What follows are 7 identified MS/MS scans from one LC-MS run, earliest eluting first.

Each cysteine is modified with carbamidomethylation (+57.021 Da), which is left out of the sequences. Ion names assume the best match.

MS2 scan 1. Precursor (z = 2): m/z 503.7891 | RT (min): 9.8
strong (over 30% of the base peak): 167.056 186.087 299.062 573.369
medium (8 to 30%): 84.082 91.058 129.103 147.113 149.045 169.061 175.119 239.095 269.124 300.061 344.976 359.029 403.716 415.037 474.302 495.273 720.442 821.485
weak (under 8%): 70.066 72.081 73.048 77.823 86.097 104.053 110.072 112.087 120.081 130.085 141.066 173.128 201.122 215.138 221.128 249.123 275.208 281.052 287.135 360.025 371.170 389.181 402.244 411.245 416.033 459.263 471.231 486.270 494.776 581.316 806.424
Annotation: {"147.11": "y1 +K", "275.21": "y2 +K", "474.30": "y4 +AQ", "573.37": "y5 +V", "720.44": "y6 +F", "821.49": "y7 +T", "411.25": "y7(2+)", "186.09": "b2 +AN", "287.14": "b3 +T", "129.10": "y1-18", "130.09": "y1-17", "402.24": "y7-18(2+)", "459.26": "y8-18(2+)", "169.06": "b2-17", "269.12": "b3-18", "494.78": "prec-18(2+)", "495.27": "prec-17(2+)", "72.08": "imm(V)", "84.08": "imm(K-17)", "120.08": "imm(F)"}
Top hit: ANTFVAQKK - 99%
Chemical formula: C45H75N13O13
Calculated mass: 1005.5607 Da
Precursor mass error: +2.9 ppm
Cleavages seen: 6 of 8
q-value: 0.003

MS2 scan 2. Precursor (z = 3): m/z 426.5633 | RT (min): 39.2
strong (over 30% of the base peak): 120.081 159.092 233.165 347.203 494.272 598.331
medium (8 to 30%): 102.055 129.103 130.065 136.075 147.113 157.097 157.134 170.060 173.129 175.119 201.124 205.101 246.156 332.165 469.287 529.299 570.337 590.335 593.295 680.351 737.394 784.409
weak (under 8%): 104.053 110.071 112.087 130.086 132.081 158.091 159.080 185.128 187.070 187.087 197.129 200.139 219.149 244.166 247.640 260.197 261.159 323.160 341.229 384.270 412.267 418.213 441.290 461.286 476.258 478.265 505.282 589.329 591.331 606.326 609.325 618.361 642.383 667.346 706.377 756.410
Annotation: {"175.12": "y1 +R", "246.16": "y2 +A", "347.20": "y3 +T", "494.27": "y4 +F", "247.64": "y4(2+)", "680.35": "y5 +W", "341.23": "b3 +RLA", "412.27": "b4 +A", "469.29": "b5 +G", "598.33": "b6 +E", "784.41": "b7 +W", "158.09": "y1-17", "476.26": "y4-18", "332.17": "y5-17(2+)", "384.27": "a4", "441.29": "a5", "570.34": "a6", "756.41": "a7", "157.13": "int LA-28", "185.13": "int LA", "187.07": "int GE", "102.06": "imm(E)", "112.09": "imm(R-17)", "120.08": "imm(F)", "159.09": "imm(W)"}
Top hit: RLAAGEWFTAR - 99%
Chemical formula: C58H88N18O15
Calculated mass: 1276.6677 Da
Precursor mass error: +0.3 ppm
Cleavages seen: 8 of 10
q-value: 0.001

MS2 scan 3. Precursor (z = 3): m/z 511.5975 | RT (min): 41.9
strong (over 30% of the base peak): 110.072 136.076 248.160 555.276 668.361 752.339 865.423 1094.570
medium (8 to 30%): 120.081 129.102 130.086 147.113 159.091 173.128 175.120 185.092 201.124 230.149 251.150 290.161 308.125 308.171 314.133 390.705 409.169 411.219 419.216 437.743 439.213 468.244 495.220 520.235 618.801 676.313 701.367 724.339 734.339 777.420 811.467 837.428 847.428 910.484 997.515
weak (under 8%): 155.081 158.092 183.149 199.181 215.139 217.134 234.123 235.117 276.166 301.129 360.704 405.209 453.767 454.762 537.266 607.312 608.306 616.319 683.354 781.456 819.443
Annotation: {"147.11": "y1 +K", "248.16": "y2 +T", "411.22": "y3 +Y", "468.24": "y4 +G", "555.28": "y5 +S", "668.36": "y6 +I", "910.48": "y8 +EI", "997.52": "y9 +S", "1094.57": "y10 +P", "616.32": "y11(2+) +H", "701.37": "y13(2+) +GL", "439.21": "b4", "752.34": "b7 +PSE", "865.42": "b8 +I", "129.10": "y1-18", "130.09": "y1-17", "230.15": "y2-18", "537.27": "y5-18", "607.31": "y11-18(2+)", "724.34": "a7", "837.43": "a8", "173.13": "int IS-28", "185.09": "int PS", "201.12": "int IS", "235.12": "int HP", "251.15": "int LH", "308.13": "int SGY", "308.17": "int GLH", "314.13": "int PSE", "409.17": "int SGYT", "110.07": "imm(H)", "136.08": "imm(Y)"}
Top hit: MGLHPSEIISGYTK - 99%
Chemical formula: C68H109N17O21S
Calculated mass: 1531.7705 Da
Precursor mass error: +0.1 ppm
Cleavages seen: 12 of 13
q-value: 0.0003

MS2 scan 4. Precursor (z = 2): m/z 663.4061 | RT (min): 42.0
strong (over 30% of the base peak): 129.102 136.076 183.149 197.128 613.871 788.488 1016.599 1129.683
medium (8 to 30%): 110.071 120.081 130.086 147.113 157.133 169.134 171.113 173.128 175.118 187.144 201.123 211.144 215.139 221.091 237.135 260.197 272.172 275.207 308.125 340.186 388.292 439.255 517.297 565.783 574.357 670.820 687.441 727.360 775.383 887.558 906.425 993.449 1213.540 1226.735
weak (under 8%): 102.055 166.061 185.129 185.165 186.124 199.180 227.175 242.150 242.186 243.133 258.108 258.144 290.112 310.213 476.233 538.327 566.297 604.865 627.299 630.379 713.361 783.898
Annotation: {"147.11": "y1 +K", "275.21": "y2 +K", "388.29": "y3 +L", "574.36": "y5 +GE", "687.44": "y6 +I", "788.49": "y7 +T", "887.56": "y8 +V", "1016.60": "y9 +E", "1129.68": "y10 +I", "1226.74": "y11 +P", "613.87": "y11(2+)", "197.13": "b2 +VP", "310.21": "b3 +I", "439.26": "b4 +E", "538.33": "b5 +V", "129.10": "y1-18", "130.09": "y1-17", "604.87": "y11-18(2+)", "169.13": "a2", "173.13": "int VT-28", "183.15": "int PI-28", "187.14": "int TI-28", "201.12": "int VT", "211.14": "int PI", "215.14": "int TI", "242.19": "int LK", "243.13": "int IE", "340.19": "int PIE", "102.06": "imm(E)"}
Top hit: VPIEVTIGELKK - 99%
Chemical formula: C61H108N14O18
Calculated mass: 1324.7966 Da
Precursor mass error: +0.8 ppm
Cleavages seen: 10 of 11
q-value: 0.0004
Probable co-eluting peptide: IGYSMIADAEEK (2+), giving b2 171.11, y4 476.23, y7 775.38, y8 906.43, y11 1213.54

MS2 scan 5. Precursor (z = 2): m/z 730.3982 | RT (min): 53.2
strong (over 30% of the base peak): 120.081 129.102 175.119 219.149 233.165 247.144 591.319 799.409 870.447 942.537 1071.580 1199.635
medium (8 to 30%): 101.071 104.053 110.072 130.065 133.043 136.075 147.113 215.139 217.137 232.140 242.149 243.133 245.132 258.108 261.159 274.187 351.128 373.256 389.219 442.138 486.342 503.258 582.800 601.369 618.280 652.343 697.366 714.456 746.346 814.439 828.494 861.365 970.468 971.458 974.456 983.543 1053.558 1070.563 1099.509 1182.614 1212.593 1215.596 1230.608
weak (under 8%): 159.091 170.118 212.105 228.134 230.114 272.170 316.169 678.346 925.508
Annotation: {"175.12": "y1 +R", "274.19": "y2 +V", "373.26": "y3 +V", "486.34": "y4 +L", "601.37": "y5 +D", "714.46": "y6 +L", "828.49": "y7 +N", "942.54": "y8 +N", "1071.58": "y9 +E", "1199.64": "y10 +Q", "261.16": "b2 +FL", "389.22": "b3 +Q", "746.35": "b6 +ENN", "974.46": "b8 +LD", "925.51": "y8-17", "1182.61": "y10-17", "591.32": "y10-18(2+)", "233.17": "a2", "228.13": "int NL", "230.11": "int QE-28", "242.15": "int LQ", "258.11": "int QE", "101.07": "imm(Q)", "120.08": "imm(F)"}
Top hit: FLQENNLDLVVR - 99%
Chemical formula: C65H106N18O20
Calculated mass: 1458.7831 Da
Precursor mass error: -0.8 ppm
Cleavages seen: 10 of 11
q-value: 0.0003

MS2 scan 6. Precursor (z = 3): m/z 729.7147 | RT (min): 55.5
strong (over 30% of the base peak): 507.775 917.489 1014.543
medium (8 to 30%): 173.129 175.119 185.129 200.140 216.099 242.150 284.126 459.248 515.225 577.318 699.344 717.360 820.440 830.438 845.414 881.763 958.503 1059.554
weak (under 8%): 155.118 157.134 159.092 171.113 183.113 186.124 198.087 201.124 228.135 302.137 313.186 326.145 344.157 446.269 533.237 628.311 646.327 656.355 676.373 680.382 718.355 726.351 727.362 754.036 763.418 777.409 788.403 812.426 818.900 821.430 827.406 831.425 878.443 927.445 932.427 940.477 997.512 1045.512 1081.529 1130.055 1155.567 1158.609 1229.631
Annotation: {"175.12": "y1 +R", "446.27": "y4 +GTL", "577.32": "y5 +M", "676.37": "y6 +V", "763.42": "y7 +S", "820.44": "y8 +G", "917.49": "y9 +P", "459.25": "y9(2+)", "1014.54": "y10 +P", "507.78": "y10(2+)", "1229.63": "y12 +SQ", "533.24": "b6", "646.33": "b7 +L", "717.36": "b8 +A", "830.44": "b9 +I", "958.50": "b10 +Q", "186.12": "y3-18(2+)", "997.51": "y10-17", "515.23": "b6-18", "628.31": "b7-18", "699.34": "b8-18", "812.43": "b9-18", "940.48": "b10-18", "1155.57": "b12-18", "157.13": "int LA-28", "185.13": "int LA", "198.09": "int QS-18", "216.10": "int QS", "242.15": "int IQ", "313.19": "int AIQ", "326.15": "int QSQ-18", "344.16": "int QSQ"}
Top hit: GGGPTYLAIQSQPPGSVMGTLR - 99%
Chemical formula: C95H155N27O30S
Calculated mass: 2186.1154 Da
Precursor mass error: +3.1 ppm
Cleavages seen: 13 of 21
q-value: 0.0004

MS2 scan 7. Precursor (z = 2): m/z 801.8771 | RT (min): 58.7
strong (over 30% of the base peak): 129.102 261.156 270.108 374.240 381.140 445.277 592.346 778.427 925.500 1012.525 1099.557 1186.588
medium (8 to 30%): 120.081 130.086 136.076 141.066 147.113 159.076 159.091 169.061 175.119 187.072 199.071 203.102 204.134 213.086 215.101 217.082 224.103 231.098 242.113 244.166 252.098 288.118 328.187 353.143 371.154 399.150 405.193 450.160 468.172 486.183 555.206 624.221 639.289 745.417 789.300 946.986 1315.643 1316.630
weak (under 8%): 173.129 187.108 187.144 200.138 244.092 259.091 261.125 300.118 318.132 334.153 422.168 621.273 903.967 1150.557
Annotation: {"147.11": "y1 +K", "204.13": "y2 +G", "261.16": "y3 +G", "374.24": "y4 +L", "445.28": "y5 +A", "592.35": "y6 +F", "778.43": "y7 +W", "925.50": "y8 +F", "1012.53": "y9 +S", "1099.56": "y10 +S", "1186.59": "y11 +S", "1315.64": "y12 +E", "187.07": "b2 +EG", "288.12": "b3 +T", "129.10": "y1-18", "130.09": "y1-17", "187.11": "y2-17", "169.06": "b2-18", "270.11": "b3-18", "399.15": "b4-18", "486.18": "b5-18", "159.08": "a2", "199.07": "int ES-18", "203.10": "int TE-28", "213.09": "int TE-18", "217.08": "int ES", "231.10": "int TE", "300.12": "int TES-18", "318.13": "int TES", "334.15": "int FW", "405.19": "int WFA", "120.08": "imm(F)", "159.09": "imm(W)"}
Top hit: EGTESSSFWFALGGK - 99%
Chemical formula: C73H103N17O24
Calculated mass: 1601.7362 Da
Precursor mass error: +2.2 ppm
Cleavages seen: 13 of 14
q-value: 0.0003

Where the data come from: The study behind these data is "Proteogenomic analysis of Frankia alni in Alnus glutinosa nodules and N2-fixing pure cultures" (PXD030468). Pellets lysed in LDS buffer with bead-beating, short SDS-PAGE, single-band in-gel reduction, iodoacetamide alkylation and trypsin digestion. NanoLC C18 60 min gradient on a Q Exactive HF, Top20 data-dependent acquisition, spectral counting. Conditions of this sample: organism: Frankia alni; strain: ACN14a. Digestion of the proteins employed trypsin. For these measurements the instrument was Q Exactive HF.